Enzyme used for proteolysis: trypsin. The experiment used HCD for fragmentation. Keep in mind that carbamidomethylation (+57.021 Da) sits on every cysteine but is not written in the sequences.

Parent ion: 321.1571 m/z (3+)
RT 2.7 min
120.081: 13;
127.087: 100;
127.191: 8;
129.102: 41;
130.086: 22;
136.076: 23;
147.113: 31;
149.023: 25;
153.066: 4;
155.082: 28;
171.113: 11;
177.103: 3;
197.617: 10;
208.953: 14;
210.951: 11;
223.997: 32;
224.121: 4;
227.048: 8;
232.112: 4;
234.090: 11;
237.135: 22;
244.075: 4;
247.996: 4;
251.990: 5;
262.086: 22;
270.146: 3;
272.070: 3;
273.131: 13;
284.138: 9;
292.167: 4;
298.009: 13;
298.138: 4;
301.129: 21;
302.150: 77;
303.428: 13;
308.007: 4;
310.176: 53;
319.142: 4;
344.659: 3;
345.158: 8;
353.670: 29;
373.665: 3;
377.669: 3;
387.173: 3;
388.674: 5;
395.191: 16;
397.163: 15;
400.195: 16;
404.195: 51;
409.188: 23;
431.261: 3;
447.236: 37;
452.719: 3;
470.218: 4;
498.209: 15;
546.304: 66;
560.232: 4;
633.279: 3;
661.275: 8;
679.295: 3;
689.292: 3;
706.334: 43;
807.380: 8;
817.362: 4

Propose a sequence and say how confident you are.
GPTCVHYK (firm, 99%)

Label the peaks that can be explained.
a2 = 127.087 | y1-H2O = 129.102 | y1-NH3 = 130.086 | Imm-Y = 136.076 | y1 = 147.113 | b2 = 155.082 | y3++ = 224.121 | internal-TC-CO = 234.090 | internal-VH = 237.135 | internal-TC-H2O = 244.075 | internal-TC = 262.086 | y2-H2O = 292.167 | internal-HY = 301.129 | y7+++ = 302.150 | y2 = 310.176 | y5-NH3++ = 345.158 | y5++ = 353.670 | y6-H2O++ = 395.191 | internal-CVH = 397.163 | internal-VHY = 400.195 | y6++ = 404.195 | y3 = 447.236 | y7++ = 452.719 | y4 = 546.304 | internal-CVHY = 560.232 | y5 = 706.334 | y6 = 807.380